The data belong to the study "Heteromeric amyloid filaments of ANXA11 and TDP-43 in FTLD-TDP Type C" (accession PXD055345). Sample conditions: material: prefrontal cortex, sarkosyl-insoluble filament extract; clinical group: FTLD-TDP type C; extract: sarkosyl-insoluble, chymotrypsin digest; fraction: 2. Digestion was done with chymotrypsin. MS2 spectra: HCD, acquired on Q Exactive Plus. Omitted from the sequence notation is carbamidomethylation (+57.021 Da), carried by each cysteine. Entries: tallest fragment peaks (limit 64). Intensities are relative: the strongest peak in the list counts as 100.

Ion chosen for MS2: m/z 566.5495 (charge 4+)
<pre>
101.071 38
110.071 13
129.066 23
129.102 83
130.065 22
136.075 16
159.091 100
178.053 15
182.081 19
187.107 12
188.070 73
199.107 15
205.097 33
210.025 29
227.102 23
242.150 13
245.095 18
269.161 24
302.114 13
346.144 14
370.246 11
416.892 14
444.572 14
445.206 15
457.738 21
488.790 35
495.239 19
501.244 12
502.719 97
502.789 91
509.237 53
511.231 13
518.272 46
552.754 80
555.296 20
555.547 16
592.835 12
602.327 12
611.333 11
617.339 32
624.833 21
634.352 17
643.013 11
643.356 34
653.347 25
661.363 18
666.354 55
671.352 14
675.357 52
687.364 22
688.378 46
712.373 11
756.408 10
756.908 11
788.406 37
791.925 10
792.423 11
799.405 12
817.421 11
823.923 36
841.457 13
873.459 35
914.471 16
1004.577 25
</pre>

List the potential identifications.
GAIVRQKNHPM[Oxidation]TPEAVKANW (confidence 0.99)

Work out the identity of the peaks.
  101.071 a2+
  110.071 imm. H
  129.066 b2+
  159.091 imm. W
  199.107 internal TP
  205.097 y1+
  227.102 internal PE
  242.150 b3+
  245.095 internal PM[Oxidation]
  302.114 y2-NH3+
  346.144 internal PM[Oxidation]T
  370.246 internal AVKA
  416.892 b11+++
  457.738 y8++
  501.244 y4-NH3+
  502.789 b9++
  518.272 y4+
  617.339 y5+
  624.833 b11++
  666.354 b12-H2O++
  671.352 y6-NH3+
  675.357 b12++
  688.378 y6+
  712.373 y18+++
  788.406 b14++
  799.405 y7-H2O+
  817.421 y7+
  823.923 b15++
  873.459 b16++
  914.471 y8+
  1004.577 b9+

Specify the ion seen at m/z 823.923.
m/z: 823.923 | Ion: b15++ | Description: the first 15 residues (GAIVRQKNHPMTPEA), charge 2+

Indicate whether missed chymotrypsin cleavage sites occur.
No.